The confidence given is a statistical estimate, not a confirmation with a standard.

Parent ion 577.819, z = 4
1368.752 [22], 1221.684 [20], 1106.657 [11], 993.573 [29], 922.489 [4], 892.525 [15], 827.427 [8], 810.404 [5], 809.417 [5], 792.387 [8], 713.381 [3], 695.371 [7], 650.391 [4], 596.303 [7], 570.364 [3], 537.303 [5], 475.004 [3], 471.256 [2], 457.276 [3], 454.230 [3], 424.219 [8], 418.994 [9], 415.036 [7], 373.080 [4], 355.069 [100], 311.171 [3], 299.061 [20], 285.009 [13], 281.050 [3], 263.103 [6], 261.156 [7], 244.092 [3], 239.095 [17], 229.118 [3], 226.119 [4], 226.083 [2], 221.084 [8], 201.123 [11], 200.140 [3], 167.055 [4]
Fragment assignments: 201.12 (internal-EV-CO); 226.08 (b2-H2O); 229.12 (internal-EV); 244.09 (b2); 261.16 (y2); 263.10 (internal-FD); 424.22 (y3); 457.28 (internal-ITGK(+57.02)); 471.26 (internal-KEVN); 537.30 (y4); 596.30 (b5-H2O); 650.39 (y5); 695.37 (b6-H2O); 713.38 (b6); 809.42 (b7-H2O); 810.40 (b7-NH3); 827.43 (b7); 892.53 (y7); 993.57 (y8); 1106.66 (y9); 1221.68 (y10); 1368.75 (y11)
Call: ENIKEVNIFDITGK(+57.02)LIYNK
ID confidence: 0.75
Precursor neutral mass: 2307.247 Da

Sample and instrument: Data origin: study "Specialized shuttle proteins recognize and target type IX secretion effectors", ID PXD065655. Organism of origin: Flavobacterium johnsoniae. Recorded for this sample: strain: CJ1827 (streptomycin-resistant derivative of ATCC 17061); material: cell lysate; medium: Casitone Yeast Extract (CYE); extract: anti-GFP co-immunoprecipitation after DSSO cross-linking. Protein cleavage by trypsin. Spectra were acquired on Q Exactive Plus. Note that fragments of known charge are reported as if singly charged.